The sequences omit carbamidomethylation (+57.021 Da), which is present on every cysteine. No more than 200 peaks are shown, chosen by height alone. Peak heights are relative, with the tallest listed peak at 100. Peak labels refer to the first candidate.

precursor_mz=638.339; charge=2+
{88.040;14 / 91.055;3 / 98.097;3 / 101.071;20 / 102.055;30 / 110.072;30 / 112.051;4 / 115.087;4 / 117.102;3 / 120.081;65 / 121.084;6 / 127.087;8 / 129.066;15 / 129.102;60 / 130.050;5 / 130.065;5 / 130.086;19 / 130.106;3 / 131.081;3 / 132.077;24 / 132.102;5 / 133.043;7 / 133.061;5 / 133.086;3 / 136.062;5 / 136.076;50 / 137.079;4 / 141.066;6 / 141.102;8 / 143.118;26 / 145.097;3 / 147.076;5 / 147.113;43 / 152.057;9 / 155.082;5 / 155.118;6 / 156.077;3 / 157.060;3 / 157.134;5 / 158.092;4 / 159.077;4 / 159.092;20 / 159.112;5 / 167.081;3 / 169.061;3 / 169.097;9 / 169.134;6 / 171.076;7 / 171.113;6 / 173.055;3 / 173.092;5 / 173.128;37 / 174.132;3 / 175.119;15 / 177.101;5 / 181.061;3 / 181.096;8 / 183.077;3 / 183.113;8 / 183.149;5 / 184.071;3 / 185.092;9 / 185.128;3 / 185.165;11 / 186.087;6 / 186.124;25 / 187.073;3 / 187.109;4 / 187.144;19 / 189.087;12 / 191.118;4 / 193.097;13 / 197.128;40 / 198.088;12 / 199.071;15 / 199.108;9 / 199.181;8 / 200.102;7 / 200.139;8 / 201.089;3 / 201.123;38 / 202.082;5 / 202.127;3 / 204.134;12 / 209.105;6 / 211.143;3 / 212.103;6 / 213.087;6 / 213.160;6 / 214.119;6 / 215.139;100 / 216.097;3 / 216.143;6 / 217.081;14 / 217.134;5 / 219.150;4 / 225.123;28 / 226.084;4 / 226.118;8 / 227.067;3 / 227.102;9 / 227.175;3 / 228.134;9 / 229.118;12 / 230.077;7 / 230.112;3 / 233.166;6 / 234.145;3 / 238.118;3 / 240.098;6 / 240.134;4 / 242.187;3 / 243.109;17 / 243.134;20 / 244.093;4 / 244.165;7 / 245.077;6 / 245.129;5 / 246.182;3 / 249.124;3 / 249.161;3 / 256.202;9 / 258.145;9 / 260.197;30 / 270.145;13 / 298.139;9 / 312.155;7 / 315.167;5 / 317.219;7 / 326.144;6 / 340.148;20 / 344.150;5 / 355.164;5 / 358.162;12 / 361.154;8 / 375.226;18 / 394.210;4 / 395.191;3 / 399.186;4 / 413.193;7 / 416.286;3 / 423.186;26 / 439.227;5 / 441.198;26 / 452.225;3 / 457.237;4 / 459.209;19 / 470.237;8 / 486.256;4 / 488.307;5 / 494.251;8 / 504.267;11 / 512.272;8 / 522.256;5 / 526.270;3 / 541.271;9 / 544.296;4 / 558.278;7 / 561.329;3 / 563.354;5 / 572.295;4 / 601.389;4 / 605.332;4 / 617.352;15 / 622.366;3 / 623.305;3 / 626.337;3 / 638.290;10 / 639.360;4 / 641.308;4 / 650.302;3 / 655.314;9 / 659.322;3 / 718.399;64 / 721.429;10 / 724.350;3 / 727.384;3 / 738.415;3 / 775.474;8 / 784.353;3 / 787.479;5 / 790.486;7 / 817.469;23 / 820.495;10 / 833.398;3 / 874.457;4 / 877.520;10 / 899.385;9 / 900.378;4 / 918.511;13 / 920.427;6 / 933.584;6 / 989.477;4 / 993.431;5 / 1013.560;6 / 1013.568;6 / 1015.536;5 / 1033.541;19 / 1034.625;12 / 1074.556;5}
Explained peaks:
y1	147.113
y2	260.197
y3	375.226
y4	504.267
y5	617.352
y6	718.399
y7	817.469
y8	918.511
y9	1033.541
b2	243.134
b3	358.162
b4	459.209
b5	558.278
b6	659.322
y1-H2O	129.102
y1-NH3	130.086
y2-H2O	242.187
y4-H2O	486.256
y9-H2O	1015.536
b2-H2O	225.123
b3-H2O	340.148
b4-H2O	441.198
b6-H2O	641.308
a1	102.055
a2	215.139
imm. D	88.040
a2 M+1	216.143
Best match: ELDTVTLEDIK
P(correct): 99%
Mods: none
Calculated monoisotopic mass: 1274.6606 Da
Matched intensity: 31%
Bonds covered: 9 of 10
Protein's organism: Mus musculus
Precursor neutral mass: 1274.663 Da
Order not shown by the fragments: E1-L2

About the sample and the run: Organism of origin: Mus musculus. Conditions of this sample: strain: NOD; material: pancreatic islets. The protease here was trypsin. Spectra from timsTOF. Fragment m/z values are singly charged equivalents where a charge could be assigned, and as recorded otherwise.